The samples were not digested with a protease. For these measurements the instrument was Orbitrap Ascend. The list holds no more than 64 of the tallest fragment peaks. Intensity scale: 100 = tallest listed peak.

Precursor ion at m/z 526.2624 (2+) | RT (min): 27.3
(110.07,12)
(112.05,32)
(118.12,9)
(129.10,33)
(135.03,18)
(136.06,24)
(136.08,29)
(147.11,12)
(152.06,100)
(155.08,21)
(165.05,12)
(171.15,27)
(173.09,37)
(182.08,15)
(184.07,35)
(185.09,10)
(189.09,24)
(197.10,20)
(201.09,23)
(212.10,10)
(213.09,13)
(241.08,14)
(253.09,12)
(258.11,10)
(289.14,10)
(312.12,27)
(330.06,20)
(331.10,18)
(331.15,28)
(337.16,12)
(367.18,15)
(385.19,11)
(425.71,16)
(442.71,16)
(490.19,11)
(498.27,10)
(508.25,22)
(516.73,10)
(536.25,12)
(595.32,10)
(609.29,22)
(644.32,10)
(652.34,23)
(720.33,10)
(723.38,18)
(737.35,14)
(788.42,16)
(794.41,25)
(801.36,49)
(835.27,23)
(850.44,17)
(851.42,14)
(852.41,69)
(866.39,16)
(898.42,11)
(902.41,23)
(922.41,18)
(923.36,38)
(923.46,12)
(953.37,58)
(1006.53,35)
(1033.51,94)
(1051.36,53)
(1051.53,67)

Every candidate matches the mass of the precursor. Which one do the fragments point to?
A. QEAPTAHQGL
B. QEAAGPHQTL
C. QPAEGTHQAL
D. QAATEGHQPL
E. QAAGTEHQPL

Chosen: B (QEAAGPHQTL). Matched b and y ion counts: 4 for A, 7 for B, 1 for C, 2 for D and 2 for E.

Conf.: almost certain
Peaks accounted for: immonium H = 110.07; b2-NH3 = 241.08; b2 = 258.11; b3-NH3 = 312.12; b7-H2O++ = 337.16; y4 = 498.27; b6-H2O = 536.25; y5 = 595.32; y6 = 652.34; y7 = 723.38; y8 = 794.41; b8-H2O = 801.36; b9-H2O = 902.41; y9 = 923.46; p = 1051.53